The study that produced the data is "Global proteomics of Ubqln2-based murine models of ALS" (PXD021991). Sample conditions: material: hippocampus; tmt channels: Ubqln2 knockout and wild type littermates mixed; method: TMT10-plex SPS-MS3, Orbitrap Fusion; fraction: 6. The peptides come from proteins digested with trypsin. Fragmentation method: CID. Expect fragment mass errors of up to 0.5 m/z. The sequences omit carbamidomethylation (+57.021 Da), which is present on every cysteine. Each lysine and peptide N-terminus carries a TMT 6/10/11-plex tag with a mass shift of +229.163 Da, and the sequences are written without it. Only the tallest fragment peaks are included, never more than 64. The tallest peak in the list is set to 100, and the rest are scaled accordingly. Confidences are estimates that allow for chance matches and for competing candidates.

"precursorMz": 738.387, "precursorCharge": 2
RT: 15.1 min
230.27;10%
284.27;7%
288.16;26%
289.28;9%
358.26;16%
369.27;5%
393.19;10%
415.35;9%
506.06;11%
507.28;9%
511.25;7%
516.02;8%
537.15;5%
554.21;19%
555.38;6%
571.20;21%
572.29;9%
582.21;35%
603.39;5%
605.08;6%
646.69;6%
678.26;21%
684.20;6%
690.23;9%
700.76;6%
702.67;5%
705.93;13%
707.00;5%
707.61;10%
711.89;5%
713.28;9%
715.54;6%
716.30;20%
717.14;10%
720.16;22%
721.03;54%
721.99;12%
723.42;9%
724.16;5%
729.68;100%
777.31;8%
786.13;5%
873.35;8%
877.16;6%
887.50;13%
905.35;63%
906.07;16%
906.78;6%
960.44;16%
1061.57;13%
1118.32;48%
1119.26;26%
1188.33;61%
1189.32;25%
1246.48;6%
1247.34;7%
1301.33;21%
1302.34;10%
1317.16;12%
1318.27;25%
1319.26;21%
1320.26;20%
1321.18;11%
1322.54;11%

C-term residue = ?
R, that is, arginine.

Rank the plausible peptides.
QGTSSSQPGELR (0.99)

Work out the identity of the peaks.
288.16 is y2, 358.26 is b1, 415.35 is b2, 516.02 is b3, 554.21 is y5-NH3, 555.38 is y5-NH3 M+1, 571.20 is y5, 572.29 is y5 M+1, 603.39 is b4, 690.23 is b5, 729.68 is parent-H2O²⁺, 777.31 is b6, 786.13 is y7, 873.35 is y8, 905.35 is b7, 960.44 is y9, 1061.57 is y10, 1118.32 is y11, 1119.26 is y11 M+1, 1188.33 is b10, 1189.32 is b10 M+1

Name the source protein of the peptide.
Bridge-like lipid transfer protein family member 1 (Bltp1, A2AAE1, Mus musculus), residues 3521 to 3532.